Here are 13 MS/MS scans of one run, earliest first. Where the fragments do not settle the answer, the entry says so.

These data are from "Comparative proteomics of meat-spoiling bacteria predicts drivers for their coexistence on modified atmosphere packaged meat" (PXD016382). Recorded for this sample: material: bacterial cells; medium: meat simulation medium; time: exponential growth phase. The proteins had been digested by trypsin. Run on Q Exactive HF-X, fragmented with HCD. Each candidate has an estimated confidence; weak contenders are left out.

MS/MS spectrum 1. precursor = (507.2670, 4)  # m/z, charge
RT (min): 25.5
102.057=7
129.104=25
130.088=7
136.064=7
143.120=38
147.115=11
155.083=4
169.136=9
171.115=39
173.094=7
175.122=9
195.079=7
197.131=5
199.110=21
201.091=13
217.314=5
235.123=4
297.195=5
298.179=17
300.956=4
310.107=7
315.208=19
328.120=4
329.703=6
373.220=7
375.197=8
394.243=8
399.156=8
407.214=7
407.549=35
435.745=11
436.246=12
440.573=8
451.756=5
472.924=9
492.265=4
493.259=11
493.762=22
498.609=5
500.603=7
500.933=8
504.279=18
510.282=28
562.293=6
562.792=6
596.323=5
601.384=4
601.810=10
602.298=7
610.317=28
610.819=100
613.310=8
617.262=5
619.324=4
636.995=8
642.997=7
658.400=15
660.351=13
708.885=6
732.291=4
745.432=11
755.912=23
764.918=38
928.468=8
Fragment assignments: {"y1+ +K": 147.115, "y3+ +PA": 315.208, "y7+": 658.400, "y7++": 329.703, "y8+ +S": 745.432, "y8++": 373.220, "y16++": 764.918, "y16+++": 510.282, "y19++ +ETD[Dehydrated]": 928.468, "y19+++": 619.324, "y20+++ +A": 642.997, "b2+ +VA": 171.115, "y1-H2O+": 129.104, "y1-NH3+": 130.088, "y3-H2O+": 297.195, "y3-NH3+": 298.179, "y16-H2O++": 755.912, "a2+": 143.120, "int(ETD[Dehydrated]-H2O)": 310.107, "int(ETD[Dehydrated])": 328.120, "int(AETD[Dehydrated])": 399.156, "int(PGIRGD)": 596.323, "E immonium": 102.057}
Possible sequences:
* VAETD[Dehydrated]PGIRGDTSSGGTKPAK	10%
* VAET[Dehydrated]DPGIRGDTSSGGTKPAK	10%
* VAETDPGIRGD[Dehydrated]TSSGGTKPAK	5%
* VAETDPGIRGDT[Dehydrated]SSGGTKPAK	5%

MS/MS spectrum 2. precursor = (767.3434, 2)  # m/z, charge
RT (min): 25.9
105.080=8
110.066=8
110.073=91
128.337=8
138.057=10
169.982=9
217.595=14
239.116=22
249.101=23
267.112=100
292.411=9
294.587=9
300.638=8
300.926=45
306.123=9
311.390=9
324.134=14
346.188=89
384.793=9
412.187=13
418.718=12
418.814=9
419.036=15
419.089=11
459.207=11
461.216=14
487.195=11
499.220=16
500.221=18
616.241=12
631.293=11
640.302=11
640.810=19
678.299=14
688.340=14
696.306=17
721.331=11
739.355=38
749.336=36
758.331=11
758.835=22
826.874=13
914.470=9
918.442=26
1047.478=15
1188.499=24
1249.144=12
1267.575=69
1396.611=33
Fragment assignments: {"y3+ +NGR": 346.188, "y4+ +N[Deamidated]": 461.216, "y6+ +VQ": 688.340, "y8+ +TE": 918.442, "y9+ +E": 1047.478, "y11+ +GY": 1267.575, "y12+ +E": 1396.611, "b2+ +HE": 267.112, "b3+ +G": 324.134, "b4+ +Y": 487.195, "b5+ +E": 616.241, "b10+": 1188.499, "b2-H2O+": 249.101, "b3-H2O+": 306.123, "a2+": 239.116, "a4+": 459.207, "precursor-H2O++": 758.331, "precursor-NH3++": 758.835, "H immonium": 110.073}
Possible sequences:
* HEGYETEVQN[Deamidated]NGR	99%
Bond coverage: 8 of 12 | Order not fixed by the main ion series: T6-E7, V8-Q9, N11-R13

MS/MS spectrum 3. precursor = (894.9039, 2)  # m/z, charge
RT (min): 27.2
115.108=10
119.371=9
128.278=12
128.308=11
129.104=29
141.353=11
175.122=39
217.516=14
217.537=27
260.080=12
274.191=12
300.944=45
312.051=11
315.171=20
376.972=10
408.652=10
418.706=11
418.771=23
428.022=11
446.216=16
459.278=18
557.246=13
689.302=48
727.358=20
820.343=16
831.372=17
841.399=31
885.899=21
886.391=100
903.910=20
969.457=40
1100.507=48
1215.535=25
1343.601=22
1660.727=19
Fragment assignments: {"y1+ +R": 175.122, "y2+ +V": 274.191, "y4+ +GQ": 459.278, "y7+ +NGN[Ammonia-loss]": 727.358, "y8+ +N": 841.399, "y9+ +Q": 969.457, "y10+ +M": 1100.507, "y11+ +D": 1215.535, "y12+ +Q": 1343.601, "b3+ +KGE": 315.171, "b4+ +M": 446.216, "b6+ +QD": 689.302, "b7+ +M": 820.343, "b5-NH3+": 557.246, "precursor-H2O++": 885.899, "precursor-NH3++": 886.391}
Possible sequences:
* KGEMQDMQNNGN[Ammonia-loss]GQVR	35%
* KGEMQDMQNN[Ammonia-loss]GNGQVR	35%

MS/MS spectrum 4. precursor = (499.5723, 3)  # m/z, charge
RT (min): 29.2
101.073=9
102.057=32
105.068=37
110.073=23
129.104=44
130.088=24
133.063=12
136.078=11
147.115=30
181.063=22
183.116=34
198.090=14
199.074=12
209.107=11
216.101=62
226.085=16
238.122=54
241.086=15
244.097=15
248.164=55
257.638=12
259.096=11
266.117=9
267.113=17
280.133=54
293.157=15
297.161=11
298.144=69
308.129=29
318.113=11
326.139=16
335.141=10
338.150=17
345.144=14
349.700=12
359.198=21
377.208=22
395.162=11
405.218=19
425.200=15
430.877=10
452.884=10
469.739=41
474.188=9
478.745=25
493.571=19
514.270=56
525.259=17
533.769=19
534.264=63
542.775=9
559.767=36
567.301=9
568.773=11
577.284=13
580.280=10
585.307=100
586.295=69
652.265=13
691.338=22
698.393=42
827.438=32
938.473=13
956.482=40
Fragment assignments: none made
Possible sequences: none found

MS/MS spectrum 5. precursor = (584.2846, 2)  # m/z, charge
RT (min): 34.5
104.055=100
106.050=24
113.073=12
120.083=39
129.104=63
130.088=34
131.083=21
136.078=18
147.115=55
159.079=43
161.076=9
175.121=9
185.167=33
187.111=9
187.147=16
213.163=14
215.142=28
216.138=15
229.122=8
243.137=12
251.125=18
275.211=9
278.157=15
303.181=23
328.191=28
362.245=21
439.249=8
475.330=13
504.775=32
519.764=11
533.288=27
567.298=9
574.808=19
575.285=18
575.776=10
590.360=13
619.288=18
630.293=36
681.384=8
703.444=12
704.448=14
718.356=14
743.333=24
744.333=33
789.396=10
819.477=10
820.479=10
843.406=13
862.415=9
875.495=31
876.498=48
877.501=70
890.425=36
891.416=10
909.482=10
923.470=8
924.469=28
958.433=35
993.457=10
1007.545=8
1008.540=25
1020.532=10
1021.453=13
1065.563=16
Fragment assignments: {"y1+ +K": 147.115, "y2+ +M": 278.157, "y8++": 519.764, "b2+ +EL": 243.137, "b8+": 1021.453, "y1-H2O+": 129.104, "y1-NH3+": 130.088, "a2+": 215.142, "a8+": 993.457, "precursor-H2O++": 575.285, "precursor-NH3++": 575.776, "M immonium": 104.055, "F immonium": 120.083}
Possible sequences:
* ELRDN[Deamidated]NFMK	45%
* ELRDNN[Deamidated]FMK	35%

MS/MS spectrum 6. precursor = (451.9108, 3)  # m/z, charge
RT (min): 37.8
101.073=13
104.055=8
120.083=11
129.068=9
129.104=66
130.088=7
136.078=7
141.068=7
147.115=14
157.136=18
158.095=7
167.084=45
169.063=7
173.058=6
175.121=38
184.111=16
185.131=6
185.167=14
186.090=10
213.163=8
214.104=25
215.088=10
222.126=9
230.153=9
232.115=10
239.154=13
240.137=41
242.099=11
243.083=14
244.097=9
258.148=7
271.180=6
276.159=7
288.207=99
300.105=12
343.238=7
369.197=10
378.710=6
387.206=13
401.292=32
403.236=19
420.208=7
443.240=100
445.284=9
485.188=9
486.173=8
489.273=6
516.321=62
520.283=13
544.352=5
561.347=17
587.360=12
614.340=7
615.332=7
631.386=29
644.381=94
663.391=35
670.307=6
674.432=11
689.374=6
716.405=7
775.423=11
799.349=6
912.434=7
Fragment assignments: {"y1+ +R": 175.121, "y3+ +MN": 420.208, "y5+ +SY": 670.307, "y6+ +E": 799.349, "y7+ +I": 912.434, "b2+ +AL": 185.131, "y1-NH3+": 158.095, "a2+": 157.136, "Q immonium": 101.073, "M immonium": 104.055, "Y immonium": 136.078}
Possible sequences:
* ALQKIESYMNR with an M+1 precursor	85%
Bond coverage: 6 of 10 | From protein: Uncharacterized protein (CKN69_07430, A0A2R7ZQK5) | Order not fixed by the main ion series: A1-L2, Q3-K4, S7-Y8, M9-N10

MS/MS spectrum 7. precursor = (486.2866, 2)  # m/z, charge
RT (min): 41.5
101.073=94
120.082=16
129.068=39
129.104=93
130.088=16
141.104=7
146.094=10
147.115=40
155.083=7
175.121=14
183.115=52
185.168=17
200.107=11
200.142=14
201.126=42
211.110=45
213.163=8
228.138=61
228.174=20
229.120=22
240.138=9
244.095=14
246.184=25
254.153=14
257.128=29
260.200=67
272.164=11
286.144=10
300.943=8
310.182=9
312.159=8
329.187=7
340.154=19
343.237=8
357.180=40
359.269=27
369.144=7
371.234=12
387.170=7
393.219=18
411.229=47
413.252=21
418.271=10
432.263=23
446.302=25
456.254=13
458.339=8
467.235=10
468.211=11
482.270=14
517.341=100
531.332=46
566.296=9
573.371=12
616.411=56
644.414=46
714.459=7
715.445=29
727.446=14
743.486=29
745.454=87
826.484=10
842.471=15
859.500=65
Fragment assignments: {"y2+ +KL": 260.200, "y3+ +V": 359.269, "y4+ +V": 458.339, "y5+ +N[Deamidated]": 573.371, "y7+ +AA": 715.445, "b2+ +GA": 129.068, "b3+ +Q": 257.128, "y8-NH3+": 826.484, "a2+": 101.073}
Possible sequences:
* GAQAAN[Deamidated]VVKL	99%
Bond coverage: 6 of 9 | Order not fixed by the main ion series: G1-A2, K9-L10

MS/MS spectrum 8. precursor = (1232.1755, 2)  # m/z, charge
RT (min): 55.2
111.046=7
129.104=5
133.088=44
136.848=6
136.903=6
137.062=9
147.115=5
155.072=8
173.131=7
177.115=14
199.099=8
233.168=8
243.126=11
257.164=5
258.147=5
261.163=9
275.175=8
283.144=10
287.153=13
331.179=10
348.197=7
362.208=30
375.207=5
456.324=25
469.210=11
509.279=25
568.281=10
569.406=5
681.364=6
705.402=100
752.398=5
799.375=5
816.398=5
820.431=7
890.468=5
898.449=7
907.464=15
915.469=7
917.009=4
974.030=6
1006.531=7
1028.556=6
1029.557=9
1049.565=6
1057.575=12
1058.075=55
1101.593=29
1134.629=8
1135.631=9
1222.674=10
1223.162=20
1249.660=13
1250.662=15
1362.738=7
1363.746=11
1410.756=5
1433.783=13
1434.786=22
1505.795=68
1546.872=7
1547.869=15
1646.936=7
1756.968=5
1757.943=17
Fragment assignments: {"y1+ +K": 147.115, "y2+ +Q": 275.175, "y3+ +S": 362.208, "y4+ +F": 509.279, "y6+ +PV": 705.402, "y7+ +D": 820.431, "y8+ +S": 907.464, "y9+ +V": 1006.531, "y10+ +K": 1134.629, "y11+ +D": 1249.660, "y12+ +I": 1362.738, "y13+ +A": 1433.783, "y14+ +I": 1546.872, "y20++": 1057.575, "b2+ +LF": 261.163, "b3+ +S": 348.197, "b8+": 816.398, "b9+ +V": 915.469, "b10+ +I": 1028.556, "y1-H2O+": 129.104, "y2-H2O+": 257.164, "y2-NH3+": 258.147, "y16-H2O+": 1756.968, "y16-NH3+": 1757.943, "b8-NH3+": 799.375, "b9-NH3+": 898.449, "a2+": 233.168, "int(PAN)": 283.144, "int(PANGE)": 469.210, "int(PANGEV)": 568.281, "b10+ isotope": 1029.557, "y20++ isotope": 1058.075, "y10+ isotope": 1135.631, "y11+ isotope": 1250.662, "y12+ isotope": 1363.746, "y13+ isotope": 1434.786, "y14+ isotope": 1547.869}
Possible sequences:
* LFSPANGEVIAIDKVSDPVFSQK with an M+2 precursor	99%
Bond coverage: 16 of 22 | From protein: PTS N-acetylglucosamine transporter subunit IIABC (CKN69_05690, A0A5E9H5C4) | Order not fixed by the main ion series: L1-F2, P4-E8, P18-V19

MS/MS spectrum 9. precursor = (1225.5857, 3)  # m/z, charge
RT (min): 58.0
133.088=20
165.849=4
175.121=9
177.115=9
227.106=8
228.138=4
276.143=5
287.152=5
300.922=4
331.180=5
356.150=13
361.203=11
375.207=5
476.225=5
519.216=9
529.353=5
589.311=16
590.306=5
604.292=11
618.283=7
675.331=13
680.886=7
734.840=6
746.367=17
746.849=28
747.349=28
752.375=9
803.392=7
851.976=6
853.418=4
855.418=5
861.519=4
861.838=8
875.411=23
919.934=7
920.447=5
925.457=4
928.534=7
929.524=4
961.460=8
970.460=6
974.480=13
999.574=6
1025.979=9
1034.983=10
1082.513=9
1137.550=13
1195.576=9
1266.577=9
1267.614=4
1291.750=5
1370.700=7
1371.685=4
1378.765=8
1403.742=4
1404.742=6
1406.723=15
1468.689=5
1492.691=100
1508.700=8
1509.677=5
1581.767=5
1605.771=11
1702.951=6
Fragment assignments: {"y1+ +R": 175.121, "y2+ +W": 361.203, "y4+ +NE": 604.292, "y5+ +A": 675.331, "y6+ +A": 746.367, "y7+ +E": 875.411, "y8+ +V": 974.480, "y9+ +Y": 1137.550, "y10+ +E": 1266.577, "y12+ +PE": 1492.691, "y12++": 746.849, "y13+ +I": 1605.771, "y13++": 803.392, "b2+ +M[Oxidation]K": 276.143, "b4+ +AE": 476.225, "b5+ +I": 589.311, "b6+ +Y": 752.375, "b7+ +T": 853.418, "b10+ +NDL": 1195.576, "b13+ +GTD": 1468.689, "b13++": 734.840, "b14+ +I": 1581.767, "b15++ +Q": 855.418, "b16++ +E": 919.934, "b17++ +T": 970.460, "b18++ +E": 1034.983, "b17-H2O++": 961.460, "b18-H2O++": 1025.979, "b19-H2O++": 1082.513, "int(PE)": 227.106, "int(PEE)": 356.150, "int(PEEY)": 519.216, "int(PEEYV)": 618.283, "y12++ isotope": 747.349}
Possible sequences:
* M[Oxidation]KAEIYTNDLGTDIQETEIPEEYVEAANEWR with an M+1 precursor	99%
Bond coverage: 22 of 30 | From protein: Elongation factor G (fusA, A0A2R7ZU98) | Order not fixed by the main ion series: M1-K2, A3-E4, N8-L10, G11-D13, P20-E21, N28-E29

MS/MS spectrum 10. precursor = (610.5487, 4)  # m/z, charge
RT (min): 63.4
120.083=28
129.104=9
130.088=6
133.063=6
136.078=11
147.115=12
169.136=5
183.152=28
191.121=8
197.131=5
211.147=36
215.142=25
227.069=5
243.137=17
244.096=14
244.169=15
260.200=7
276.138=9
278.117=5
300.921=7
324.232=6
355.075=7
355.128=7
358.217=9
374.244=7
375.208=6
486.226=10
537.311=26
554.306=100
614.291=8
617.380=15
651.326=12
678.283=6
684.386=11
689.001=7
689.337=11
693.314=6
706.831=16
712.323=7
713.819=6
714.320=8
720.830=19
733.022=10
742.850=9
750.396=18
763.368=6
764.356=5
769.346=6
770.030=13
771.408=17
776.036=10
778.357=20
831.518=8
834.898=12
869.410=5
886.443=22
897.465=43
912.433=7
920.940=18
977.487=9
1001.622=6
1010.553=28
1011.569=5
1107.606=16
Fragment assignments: none made
Possible sequences: unidentified

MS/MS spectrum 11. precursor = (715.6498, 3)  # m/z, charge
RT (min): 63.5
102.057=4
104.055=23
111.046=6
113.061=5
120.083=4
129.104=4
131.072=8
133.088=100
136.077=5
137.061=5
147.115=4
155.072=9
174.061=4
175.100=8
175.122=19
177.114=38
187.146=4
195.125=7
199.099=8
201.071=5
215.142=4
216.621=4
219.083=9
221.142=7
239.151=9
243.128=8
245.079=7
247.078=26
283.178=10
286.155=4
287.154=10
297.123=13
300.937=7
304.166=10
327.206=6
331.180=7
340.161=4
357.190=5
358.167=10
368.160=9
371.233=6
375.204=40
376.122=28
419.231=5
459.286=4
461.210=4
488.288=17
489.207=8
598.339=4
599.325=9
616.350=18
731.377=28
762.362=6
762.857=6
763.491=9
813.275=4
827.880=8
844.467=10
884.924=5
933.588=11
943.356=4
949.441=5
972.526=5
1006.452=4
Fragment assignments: {"y1+ +R": 175.122, "y2+ +E": 304.166, "y3+ +A": 375.204, "y4+ +I": 488.288, "y5+ +Q": 616.350, "y6+ +D": 731.377, "y7+ +L": 844.467, "y8+ +Q": 972.526, "b2+ +MD": 247.078, "b3+ +E": 376.122, "b4+ +L": 489.207, "y2-H2O+": 286.155, "y3-H2O+": 357.190, "y5-H2O+": 598.339, "y5-NH3+": 599.325, "a2+": 219.083, "a4+": 461.210, "int(DEL)": 358.167, "E immonium": 102.057, "M immonium": 104.055}
Possible sequences:
* MDELMADLDDQLDQIAER with an aluminium ion in place of three protons (+23.958 Da); the site is not settled	90%

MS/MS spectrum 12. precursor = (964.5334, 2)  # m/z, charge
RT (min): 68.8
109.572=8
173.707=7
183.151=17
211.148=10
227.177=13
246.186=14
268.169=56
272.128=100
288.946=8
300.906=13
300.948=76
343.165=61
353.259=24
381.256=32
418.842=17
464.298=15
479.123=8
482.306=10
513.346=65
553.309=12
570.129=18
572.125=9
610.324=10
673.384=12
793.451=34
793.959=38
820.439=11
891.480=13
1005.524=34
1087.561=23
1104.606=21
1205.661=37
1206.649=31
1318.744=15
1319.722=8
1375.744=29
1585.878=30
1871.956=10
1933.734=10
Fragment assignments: {"y2+ +VK": 246.186, "y5+ +PGI": 513.346, "y6+ +C[Carbamidomethyl]": 673.384, "y7+ +F": 820.439, "y8+ +A": 891.480, "y9+ +N": 1005.524, "y10+ +V": 1104.606, "y11+ +T": 1205.661, "y12+ +I": 1318.744, "y13+ +G": 1375.744, "y15+ +PL": 1585.878, "y15++": 793.451, "b2+ +[Carbamyl]-DL": 272.128, "b3+ +A": 343.165, "b5+ +PL": 553.309, "b6+ +G": 610.324, "y10-NH3+": 1087.561, "int(PL-CO)": 183.151, "int(PL)": 211.148, "int(PLG)": 268.169, "int(PLGI)": 381.256, "int(PLGIT)": 482.306, "y15++ isotope": 793.959}
Possible sequences:
* [Carbamyl]-DLAPLGITVNAFC[Carbamidomethyl]PGIVK	85%
Bond coverage: 12 of 17 | Order not fixed by the main ion series: D1-L2, P4-L5, P14-I16, V17-K18

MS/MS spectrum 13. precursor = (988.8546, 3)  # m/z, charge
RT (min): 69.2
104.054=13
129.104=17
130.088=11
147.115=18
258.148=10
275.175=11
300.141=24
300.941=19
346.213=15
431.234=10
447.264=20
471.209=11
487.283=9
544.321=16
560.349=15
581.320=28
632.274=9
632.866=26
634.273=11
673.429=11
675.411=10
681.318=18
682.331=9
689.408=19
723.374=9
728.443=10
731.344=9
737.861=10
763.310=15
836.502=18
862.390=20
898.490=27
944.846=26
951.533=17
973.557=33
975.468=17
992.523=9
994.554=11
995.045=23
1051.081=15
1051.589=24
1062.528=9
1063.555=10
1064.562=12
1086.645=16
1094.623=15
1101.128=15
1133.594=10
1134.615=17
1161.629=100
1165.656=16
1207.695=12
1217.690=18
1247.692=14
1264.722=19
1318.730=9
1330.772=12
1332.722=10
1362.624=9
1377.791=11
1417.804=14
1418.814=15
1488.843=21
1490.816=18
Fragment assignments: {"y1+ +K": 147.115, "y2+ +Q": 275.175, "y3+ +A": 346.213, "y4+ +T": 447.264, "y5+ +L": 560.349, "y6+ +L": 673.429, "y7+ +Y": 836.502, "y8+ +H": 973.557, "y8++": 487.283, "y9+ +L": 1086.645, "y10+ +M": 1217.690, "y11+ +L": 1330.772, "y12+ +S": 1417.804, "y13+ +A": 1488.843, "y17++": 951.533, "y18++ +S": 995.045, "y19++ +L": 1051.589, "y20++ +V": 1101.128, "y21++ +E": 1165.656, "y24++ +GNY": 1332.722, "b3+ +MPA": 300.141, "b5+ +GN": 471.209, "b6+ +Y": 634.273, "b7+ +E": 763.310, "b8+ +V": 862.390, "b9+ +L": 975.468, "b13+": 1362.624, "y1-H2O+": 129.104, "y1-NH3+": 130.088, "y2-NH3+": 258.148, "int(PAGNYE)": 632.274, "M immonium": 104.054, "y12+ isotope": 1418.814}
Possible sequences:
* MPAGNYEVLSGN[Deamidated]QIASLMLHYLLTAQK with an M+1 precursor	65%
* MPAGNYEVLSGNQ[Deamidated]IASLMLHYLLTAQK with an M+1 precursor	20%
From protein: Phosphoglucomutase (CKN69_00480, A0A7Z8D3Z5)